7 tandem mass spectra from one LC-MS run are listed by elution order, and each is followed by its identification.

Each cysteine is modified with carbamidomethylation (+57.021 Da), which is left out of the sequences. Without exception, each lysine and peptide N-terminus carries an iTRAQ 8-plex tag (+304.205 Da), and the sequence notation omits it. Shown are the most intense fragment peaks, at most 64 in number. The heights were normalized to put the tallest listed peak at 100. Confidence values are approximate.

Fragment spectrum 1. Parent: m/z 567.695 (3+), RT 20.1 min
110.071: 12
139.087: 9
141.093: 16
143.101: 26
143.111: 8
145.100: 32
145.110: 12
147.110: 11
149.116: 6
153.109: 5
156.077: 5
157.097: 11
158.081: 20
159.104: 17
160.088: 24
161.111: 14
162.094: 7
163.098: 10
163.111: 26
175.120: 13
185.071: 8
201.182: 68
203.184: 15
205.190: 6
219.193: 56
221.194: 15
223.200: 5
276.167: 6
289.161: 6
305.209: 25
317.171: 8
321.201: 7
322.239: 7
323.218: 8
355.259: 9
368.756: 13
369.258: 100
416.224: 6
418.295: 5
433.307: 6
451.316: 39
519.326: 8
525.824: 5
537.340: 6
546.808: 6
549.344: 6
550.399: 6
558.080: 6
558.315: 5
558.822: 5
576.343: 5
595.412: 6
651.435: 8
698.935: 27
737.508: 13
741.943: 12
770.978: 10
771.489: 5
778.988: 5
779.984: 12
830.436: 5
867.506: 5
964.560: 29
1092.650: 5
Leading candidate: KPSETVK 0.95
Theoretical neutral mass: 1700.0600 Da | Organism: Penaeus vannamei
What each peak is: 451.316 is y1; 651.435 is y3; 867.506 is y5; 964.560 is y6; 737.508 is b1; 369.258 is b1^2; 525.824 is b4^2; 576.343 is b5^2; 433.307 is y1-H2O; 305.209 is tag ion

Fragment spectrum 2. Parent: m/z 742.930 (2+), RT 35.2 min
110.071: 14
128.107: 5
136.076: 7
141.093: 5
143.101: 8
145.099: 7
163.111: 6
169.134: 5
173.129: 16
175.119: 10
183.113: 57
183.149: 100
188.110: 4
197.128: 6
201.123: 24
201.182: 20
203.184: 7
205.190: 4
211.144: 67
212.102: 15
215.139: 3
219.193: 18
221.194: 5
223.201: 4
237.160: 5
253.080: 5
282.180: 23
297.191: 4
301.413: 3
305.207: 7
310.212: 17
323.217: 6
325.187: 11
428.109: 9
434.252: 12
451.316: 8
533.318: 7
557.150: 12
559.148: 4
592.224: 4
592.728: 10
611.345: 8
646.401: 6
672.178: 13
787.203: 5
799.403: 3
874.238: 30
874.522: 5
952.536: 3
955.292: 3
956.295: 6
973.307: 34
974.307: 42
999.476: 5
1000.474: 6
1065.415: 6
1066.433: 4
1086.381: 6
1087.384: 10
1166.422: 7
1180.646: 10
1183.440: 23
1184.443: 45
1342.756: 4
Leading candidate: EVLLDCK 0.90
Theoretical neutral mass: 1483.8530 Da | Organism: Penaeus vannamei
What each peak is: 451.316 is y1; 611.345 is y2; 952.536 is y5; 434.252 is b1; 533.318 is b2; 646.401 is b3; 874.522 is b5

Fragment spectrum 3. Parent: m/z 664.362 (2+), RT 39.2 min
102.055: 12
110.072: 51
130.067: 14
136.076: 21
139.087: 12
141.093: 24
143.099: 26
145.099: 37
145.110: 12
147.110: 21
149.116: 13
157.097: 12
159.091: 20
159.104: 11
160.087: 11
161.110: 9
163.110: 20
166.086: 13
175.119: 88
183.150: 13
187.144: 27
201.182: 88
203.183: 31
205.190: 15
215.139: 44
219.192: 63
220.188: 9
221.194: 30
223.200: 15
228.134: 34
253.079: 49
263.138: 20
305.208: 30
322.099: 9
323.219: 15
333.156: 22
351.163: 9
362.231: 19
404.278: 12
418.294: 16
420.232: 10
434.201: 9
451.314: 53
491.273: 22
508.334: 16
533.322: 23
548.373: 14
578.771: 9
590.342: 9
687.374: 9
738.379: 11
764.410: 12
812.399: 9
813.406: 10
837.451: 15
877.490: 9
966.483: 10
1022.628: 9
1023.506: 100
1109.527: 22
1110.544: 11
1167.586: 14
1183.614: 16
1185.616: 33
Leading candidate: GEVSSIFER 0.90
Theoretical neutral mass: 1326.7086 Da | Organism: Penaeus vannamei
What each peak is: 175.119 is y1; 738.379 is y6; 837.451 is y7; 966.483 is y8; 362.231 is b1; 491.273 is b2; 590.342 is b3; 764.410 is b5; 877.490 is b6; 434.201 is y3-NH3; 102.055 is immonium E

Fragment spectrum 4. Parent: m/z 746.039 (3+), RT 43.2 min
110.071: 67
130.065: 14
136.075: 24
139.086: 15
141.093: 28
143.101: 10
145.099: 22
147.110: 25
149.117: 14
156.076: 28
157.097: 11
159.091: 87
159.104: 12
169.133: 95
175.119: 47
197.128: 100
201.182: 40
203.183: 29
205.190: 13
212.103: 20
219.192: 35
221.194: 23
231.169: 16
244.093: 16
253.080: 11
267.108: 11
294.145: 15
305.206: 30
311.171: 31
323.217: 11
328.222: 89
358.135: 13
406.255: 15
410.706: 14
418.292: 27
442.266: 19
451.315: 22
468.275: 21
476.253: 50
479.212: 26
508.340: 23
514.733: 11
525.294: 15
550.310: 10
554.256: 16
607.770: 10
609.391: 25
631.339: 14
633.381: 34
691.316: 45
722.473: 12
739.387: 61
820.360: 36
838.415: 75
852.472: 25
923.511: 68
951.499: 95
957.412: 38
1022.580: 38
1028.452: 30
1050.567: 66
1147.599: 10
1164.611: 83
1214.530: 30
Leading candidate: YGVDLAVWAHEHSYER 0.99
Theoretical neutral mass: 2235.1016 Da
What each peak is: 175.119 is y1; 554.256 is y4; 691.316 is y5; 820.360 is y6; 957.412 is y7; 479.212 is y7^2; 1028.452 is y8; 514.733 is y8^2; 1214.530 is y9; 607.770 is y9^2; 468.275 is b1; 525.294 is b2; 739.387 is b4; 852.472 is b5; 923.511 is b6; 1022.580 is b7; 110.071 is immonium H; 136.075 is immonium Y; 159.091 is immonium W

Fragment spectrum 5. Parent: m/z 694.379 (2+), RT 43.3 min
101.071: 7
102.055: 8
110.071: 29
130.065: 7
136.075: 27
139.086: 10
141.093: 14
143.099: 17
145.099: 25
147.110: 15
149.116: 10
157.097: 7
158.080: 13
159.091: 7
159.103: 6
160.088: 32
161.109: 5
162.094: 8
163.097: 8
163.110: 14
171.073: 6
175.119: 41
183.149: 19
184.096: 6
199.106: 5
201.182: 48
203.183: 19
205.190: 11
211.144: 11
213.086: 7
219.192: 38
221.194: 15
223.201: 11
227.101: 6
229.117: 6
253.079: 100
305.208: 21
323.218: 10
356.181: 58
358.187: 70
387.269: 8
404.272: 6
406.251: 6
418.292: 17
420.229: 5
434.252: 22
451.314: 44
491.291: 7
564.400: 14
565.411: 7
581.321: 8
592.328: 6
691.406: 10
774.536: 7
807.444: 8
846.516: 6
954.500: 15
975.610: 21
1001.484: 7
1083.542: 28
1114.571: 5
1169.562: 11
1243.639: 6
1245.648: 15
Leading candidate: EFYQELVR 0.90
Theoretical neutral mass: 1386.7450 Da | Organism: Penaeus vannamei
What each peak is: 175.119 is y1; 387.269 is y3; 954.500 is y7; 434.252 is b1; 581.321 is b2; 1001.484 is b5; 1114.571 is b6; 101.071 is immonium Q; 102.055 is immonium E; 136.075 is immonium Y

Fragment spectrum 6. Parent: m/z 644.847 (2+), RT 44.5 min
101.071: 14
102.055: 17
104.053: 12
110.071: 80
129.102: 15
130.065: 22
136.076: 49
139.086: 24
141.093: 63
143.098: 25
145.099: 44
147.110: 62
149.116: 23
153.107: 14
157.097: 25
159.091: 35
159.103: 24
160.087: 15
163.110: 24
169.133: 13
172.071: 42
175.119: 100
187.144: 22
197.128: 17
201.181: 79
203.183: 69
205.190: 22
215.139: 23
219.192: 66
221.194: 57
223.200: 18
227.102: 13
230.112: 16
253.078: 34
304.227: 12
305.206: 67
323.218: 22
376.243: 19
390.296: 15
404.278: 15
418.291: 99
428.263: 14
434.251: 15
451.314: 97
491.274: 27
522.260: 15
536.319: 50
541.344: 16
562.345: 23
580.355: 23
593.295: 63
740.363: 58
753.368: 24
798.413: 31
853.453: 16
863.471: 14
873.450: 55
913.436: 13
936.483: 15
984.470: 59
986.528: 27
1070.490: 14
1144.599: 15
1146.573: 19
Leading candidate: ADFDLTFR 0.90
Theoretical neutral mass: 1287.6766 Da
What each peak is: 175.119 is y1; 536.319 is y4; 798.413 is y6; 913.436 is y7; 376.243 is b1; 491.274 is b2; 753.368 is b4

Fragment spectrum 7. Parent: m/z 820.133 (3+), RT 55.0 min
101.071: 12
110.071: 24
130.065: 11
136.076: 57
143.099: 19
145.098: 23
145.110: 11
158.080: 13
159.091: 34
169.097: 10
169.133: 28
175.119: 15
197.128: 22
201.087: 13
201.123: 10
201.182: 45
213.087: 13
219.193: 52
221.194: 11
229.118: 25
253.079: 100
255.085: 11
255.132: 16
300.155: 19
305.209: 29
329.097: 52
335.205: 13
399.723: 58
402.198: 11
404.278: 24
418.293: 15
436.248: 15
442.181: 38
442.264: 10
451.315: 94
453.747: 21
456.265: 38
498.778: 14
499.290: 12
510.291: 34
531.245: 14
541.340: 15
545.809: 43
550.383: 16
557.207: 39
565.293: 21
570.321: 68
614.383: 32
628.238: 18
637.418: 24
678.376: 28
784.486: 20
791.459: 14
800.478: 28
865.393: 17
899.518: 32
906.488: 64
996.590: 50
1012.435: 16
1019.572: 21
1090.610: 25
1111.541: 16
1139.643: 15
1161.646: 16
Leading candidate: MEIIDLAAAETPVYSVK 0.99
Theoretical neutral mass: 2457.3650 Da | Organism: Penaeus vannamei
What each peak is: 451.315 is y1; 550.383 is y2; 637.418 is y3; 800.478 is y4; 996.590 is y6; 436.248 is b1; 565.293 is b2; 678.376 is b3; 791.459 is b4; 906.488 is b5; 1019.572 is b6; 1090.610 is b7; 1161.646 is b8; 300.155 is internal DLA; 136.076 is immonium Y; 305.209 is tag ion

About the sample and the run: The sample was prepared from Penaeus vannamei. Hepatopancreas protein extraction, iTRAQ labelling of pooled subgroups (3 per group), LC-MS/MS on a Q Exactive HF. Experimental condition: material: hepatopancreas; treatment: white spot syndrome virus infection; time: 12 h post infection. Protein cleavage by trypsin. Acquisition instrument: Q Exactive HF.